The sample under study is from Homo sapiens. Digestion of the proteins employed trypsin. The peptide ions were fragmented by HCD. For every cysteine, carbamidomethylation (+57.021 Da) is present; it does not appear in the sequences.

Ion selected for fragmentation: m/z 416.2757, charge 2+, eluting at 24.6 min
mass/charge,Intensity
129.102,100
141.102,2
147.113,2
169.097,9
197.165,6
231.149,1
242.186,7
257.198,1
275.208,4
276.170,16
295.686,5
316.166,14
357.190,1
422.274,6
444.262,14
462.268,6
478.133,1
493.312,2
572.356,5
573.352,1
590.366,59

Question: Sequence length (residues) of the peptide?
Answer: Number of residues: 7.

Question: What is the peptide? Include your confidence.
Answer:
1) LKPAFKK, firm

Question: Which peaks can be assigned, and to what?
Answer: y1-H2O 129.102; y1 147.113; b2 242.186; y2-H2O 257.198; y2 275.208; y5++ 295.686; int(PAF) 316.166; y3 422.274; int(KPAF) 444.262; y4 493.312; y5 590.366

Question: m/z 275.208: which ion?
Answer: The ion at m/z 275.208 is y2, corresponding to the last 2 residues (KK), charge 1+.

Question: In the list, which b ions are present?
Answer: b2.